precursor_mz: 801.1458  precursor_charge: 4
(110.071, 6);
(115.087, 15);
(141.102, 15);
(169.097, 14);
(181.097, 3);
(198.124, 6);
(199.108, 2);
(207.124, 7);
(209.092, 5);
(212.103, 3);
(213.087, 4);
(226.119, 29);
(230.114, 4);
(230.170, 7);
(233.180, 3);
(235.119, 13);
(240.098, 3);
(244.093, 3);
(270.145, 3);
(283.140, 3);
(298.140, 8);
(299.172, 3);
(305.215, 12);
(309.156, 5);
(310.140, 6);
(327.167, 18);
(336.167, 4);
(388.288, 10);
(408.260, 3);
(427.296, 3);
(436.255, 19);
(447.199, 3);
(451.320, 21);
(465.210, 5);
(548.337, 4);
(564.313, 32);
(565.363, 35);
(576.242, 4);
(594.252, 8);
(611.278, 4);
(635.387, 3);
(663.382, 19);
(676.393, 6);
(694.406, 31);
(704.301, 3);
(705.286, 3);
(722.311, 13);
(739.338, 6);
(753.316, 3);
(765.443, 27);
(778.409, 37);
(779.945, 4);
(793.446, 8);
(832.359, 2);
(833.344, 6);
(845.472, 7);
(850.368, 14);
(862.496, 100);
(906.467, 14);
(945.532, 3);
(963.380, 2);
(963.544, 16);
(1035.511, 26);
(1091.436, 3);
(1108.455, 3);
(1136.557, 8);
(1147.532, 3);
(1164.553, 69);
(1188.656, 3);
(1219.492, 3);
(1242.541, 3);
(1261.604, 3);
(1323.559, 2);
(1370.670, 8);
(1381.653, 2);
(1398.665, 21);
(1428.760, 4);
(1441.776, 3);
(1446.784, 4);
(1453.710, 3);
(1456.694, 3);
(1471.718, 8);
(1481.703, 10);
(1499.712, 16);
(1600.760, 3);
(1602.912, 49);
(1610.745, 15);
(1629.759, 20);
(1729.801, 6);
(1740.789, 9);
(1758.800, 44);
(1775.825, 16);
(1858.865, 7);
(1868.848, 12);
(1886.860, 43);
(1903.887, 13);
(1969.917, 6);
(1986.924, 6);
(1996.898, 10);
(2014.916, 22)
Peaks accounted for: {"862.496": "y5", "1164.553": "b7", "778.409": "b4", "565.363": "y2", "564.313": "b2", "694.406": "y3", "226.119": "QP internal", "765.443": "y4", "1035.511": "b6", "1398.665": "b9", "451.320": "y1", "663.382": "b3", "436.255": "b1", "327.167": "PQT internal", "1499.712": "b10", "963.544": "y6", "1610.745": "b11-H2O", "141.102": "PA-CO internal", "906.467": "b5", "169.097": "PA internal", "235.119": "PH internal", "722.311": "PHTEEQ internal", "305.215": "whole tag", "1481.703": "b10-H2O", "1996.898": "b14-NH3", "1370.670": "a9", "1471.718": "a10", "594.252": "PHTEE internal", "298.140": "PAE internal", "1136.557": "a7", "845.472": "y5-NH3", "207.124": "PH-CO internal", "110.071": "imm(H)", "676.393": "y3-H2O", "198.124": "QP-CO internal", "309.156": "PQT-H2O internal", "465.210": "EPHT internal", "230.114": "QT internal", "336.167": "PHT internal", "548.337": "y2-NH3", "1147.532": "b7-NH3", "270.145": "TPA internal", "1188.656": "y8", "244.093": "DQ internal", "181.097": "TP-H2O internal", "408.260": "a1", "212.103": "QT-H2O internal", "635.387": "a3", "945.532": "y6-H2O", "1261.604": "b8", "199.108": "TP internal"}
Top hit: (+304.21)-MQVDQEEPHTEEQQPQTPAENK(+304.21), 99%
PTMs: a TMTpro tag on the N-terminus and a TMTpro tag on K22
Chemical formula: C122[13C]14H215N33[15N]4O49S
Calculated mass: 3200.5541 Da
Precursor mass error: -0.0 ppm
Backbone bonds with an ion: 17 of 21
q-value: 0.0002
Organism: Rattus norvegicus

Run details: Source species: Rattus norvegicus. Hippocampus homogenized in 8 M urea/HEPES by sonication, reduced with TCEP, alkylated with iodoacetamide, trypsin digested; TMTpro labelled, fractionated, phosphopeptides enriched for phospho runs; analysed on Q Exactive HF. Sample details: material: hippocampus; time: young adult (8 weeks old at start); tmt mix: ethanol gavage and water gavage rats; fraction: 10. Digestion enzyme: trypsin. Tandem mass spectra were obtained on Q Exactive HF.